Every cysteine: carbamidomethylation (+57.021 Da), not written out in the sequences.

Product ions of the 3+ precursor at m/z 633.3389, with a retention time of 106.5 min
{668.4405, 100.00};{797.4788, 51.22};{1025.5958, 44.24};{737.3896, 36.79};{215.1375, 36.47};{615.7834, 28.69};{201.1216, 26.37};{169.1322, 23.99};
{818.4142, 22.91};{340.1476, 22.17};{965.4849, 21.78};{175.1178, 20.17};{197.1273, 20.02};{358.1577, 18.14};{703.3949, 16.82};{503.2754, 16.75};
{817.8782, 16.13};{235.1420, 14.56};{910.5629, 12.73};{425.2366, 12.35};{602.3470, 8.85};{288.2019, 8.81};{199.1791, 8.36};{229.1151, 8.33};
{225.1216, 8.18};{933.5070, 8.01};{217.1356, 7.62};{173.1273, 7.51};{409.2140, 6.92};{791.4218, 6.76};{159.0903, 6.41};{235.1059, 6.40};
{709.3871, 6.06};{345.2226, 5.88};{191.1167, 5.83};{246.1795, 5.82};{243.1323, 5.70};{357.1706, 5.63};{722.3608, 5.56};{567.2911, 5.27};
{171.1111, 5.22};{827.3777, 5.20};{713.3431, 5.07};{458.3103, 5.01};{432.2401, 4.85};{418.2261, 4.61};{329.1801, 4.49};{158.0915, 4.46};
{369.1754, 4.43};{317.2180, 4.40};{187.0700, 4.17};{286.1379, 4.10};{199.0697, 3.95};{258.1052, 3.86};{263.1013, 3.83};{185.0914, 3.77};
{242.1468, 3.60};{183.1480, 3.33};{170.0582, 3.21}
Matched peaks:
  246.1795 y2
  317.2180 y3
  432.2401 y4
  503.2754 y5
  602.3470 y6
  703.3949 y7
  818.4142 y8
  965.4849 y9
  791.4218 y15²⁺
  567.2911 b6
  737.3896 b8
  933.5070 b10
  258.1052 int ADA
  286.1379 int VAD
  409.2140 int THLG
Leading candidate: GGTTHLGLPVFDTVADAVK - 0.99
Modifications: none; Formula: C85H136N22O27; Calculated monoisotopic mass: 1896.9945 Da; Precursor error: +0.2 ppm; Matched intensity: 22%; Bonds covered: 11 of 18; Measured neutral mass: 1896.995 Da; Order not shown by the fragments: G1-T4, H5-L6, G7-L8, P9-V10, V18-K19

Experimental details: The peptides result from digestion with trypsin. Analysis was carried out on Q Exactive.